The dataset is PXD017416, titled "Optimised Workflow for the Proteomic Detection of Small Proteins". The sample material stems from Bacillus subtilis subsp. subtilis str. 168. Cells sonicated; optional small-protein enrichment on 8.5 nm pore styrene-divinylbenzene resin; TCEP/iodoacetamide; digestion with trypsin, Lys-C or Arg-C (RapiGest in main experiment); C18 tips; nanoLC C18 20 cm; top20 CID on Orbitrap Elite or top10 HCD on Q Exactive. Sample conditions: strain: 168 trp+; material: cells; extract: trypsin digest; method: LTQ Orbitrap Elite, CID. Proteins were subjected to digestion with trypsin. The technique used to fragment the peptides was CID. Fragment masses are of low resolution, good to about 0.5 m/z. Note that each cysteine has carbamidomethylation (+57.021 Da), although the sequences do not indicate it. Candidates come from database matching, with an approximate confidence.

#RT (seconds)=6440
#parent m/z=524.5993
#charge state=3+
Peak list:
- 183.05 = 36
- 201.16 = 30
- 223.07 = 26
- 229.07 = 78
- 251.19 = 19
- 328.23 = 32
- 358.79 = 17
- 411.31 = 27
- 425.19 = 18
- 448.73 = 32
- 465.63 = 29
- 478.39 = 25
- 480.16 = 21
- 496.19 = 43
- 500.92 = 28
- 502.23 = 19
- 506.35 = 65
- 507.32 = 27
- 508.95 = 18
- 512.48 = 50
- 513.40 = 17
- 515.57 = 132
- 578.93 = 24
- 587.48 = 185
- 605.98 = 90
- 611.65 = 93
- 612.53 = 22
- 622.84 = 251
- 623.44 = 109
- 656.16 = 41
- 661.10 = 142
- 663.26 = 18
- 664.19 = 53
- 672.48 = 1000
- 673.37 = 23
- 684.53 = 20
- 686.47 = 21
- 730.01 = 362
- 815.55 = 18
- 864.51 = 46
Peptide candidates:
1. LDVANEVDHVFWK - 0.99
Modified residues: none
Precursor mass error: -1.2 ppm
Cleavages seen: 5 of 12
Precursor neutral mass: 1570.776 Da
Order not shown by the fragments: N5-V10, F11-K13
Peak assignments: y11 2+ at 672.48; y12 2+ at 730.01; y10 2+ at 622.84; y9 2+ at 587.48; b11-H2O 2+ or b11-NH3 2+ at 611.65; b2 at 229.07; b5-NH3 at 496.19; y11 3+ at 448.73; b3 at 328.23; a2 at 201.16; y3 at 480.16